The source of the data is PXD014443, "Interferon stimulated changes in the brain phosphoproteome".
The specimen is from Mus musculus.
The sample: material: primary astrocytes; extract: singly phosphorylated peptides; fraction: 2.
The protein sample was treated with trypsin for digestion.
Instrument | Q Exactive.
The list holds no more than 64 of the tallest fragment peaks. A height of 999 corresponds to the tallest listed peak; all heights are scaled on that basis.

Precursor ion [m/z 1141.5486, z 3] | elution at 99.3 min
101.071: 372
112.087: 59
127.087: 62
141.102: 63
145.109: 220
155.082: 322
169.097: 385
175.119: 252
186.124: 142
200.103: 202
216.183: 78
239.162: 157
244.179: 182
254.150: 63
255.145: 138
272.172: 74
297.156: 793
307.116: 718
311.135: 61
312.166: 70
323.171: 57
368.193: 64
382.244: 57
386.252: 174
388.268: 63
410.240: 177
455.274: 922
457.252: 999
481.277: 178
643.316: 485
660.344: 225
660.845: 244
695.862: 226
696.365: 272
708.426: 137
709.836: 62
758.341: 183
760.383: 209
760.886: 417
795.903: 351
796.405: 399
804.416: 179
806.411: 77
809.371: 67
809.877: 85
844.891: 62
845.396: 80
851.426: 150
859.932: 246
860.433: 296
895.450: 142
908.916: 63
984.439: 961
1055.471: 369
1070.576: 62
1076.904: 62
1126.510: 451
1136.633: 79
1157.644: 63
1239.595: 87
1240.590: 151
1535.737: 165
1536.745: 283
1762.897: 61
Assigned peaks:
175.12 → y1+ +R
272.17 → y2+ +P
457.25 → y5+ +AGG
643.32 → y7+ +AD
758.34 → y8+ +D
984.44 → y10+ +PE
1055.47 → y11+ +A
1126.51 → y12+ +A
1239.60 → y13+ +L
1535.74 → y16+ +PAQ
244.18 → b1+ +[iTRAQ4plex]-V
386.25 → b3+ +AA
806.41 → b6+ +S[Phospho]PR
809.37 → b14++
844.89 → b15++ +A
908.92 → b16++ +Q
255.15 → y2-NH3+
312.17 → y3-NH3+
455.27 → b4-H3PO4+
708.43 → b6-H3PO4+
660.34 → b12-H3PO4++
695.86 → b13-H3PO4++
760.38 → b14-H3PO4++
795.90 → b15-H3PO4++
859.93 → b16-H3PO4++
895.45 → b17-H3PO4++
216.18 → a1+
127.09 → internal PG-CO
141.10 → internal AP-CO
155.08 → internal PG
169.10 → internal AP
200.10 → internal QA
297.16 → internal QAP
368.19 → internal AQAP
410.24 → internal PAQL
481.28 → internal PAQLA
101.07 → immonium Q
112.09 → immonium R-NH3
145.11 → tag ion
660.85 → b12-H3PO4++ 13C
696.37 → b13-H3PO4++ 13C
796.41 → b15-H3PO4++ 13C
809.88 → b14++ 13C
845.40 → b15++ 13C
860.43 → b16-H3PO4++ 13C
1536.75 → y16+ 13C
ID: [iTRAQ4plex]-VAAS[Phospho]PRPGAEEQAEAQAPAQLAAPEDADAGGPR (0.99)
Modifications: an iTRAQ 4-plex tag on the N-terminus and phosphorylation on S4 | Precursor mass error: +6.4 ppm | Intensity explained: 82% | Cleavages seen: 16 of 32 | From protein: General transcription factor 3C polypeptide 1 (Gtf3c1, Q8K284) | Observed mass: 3421.624 Da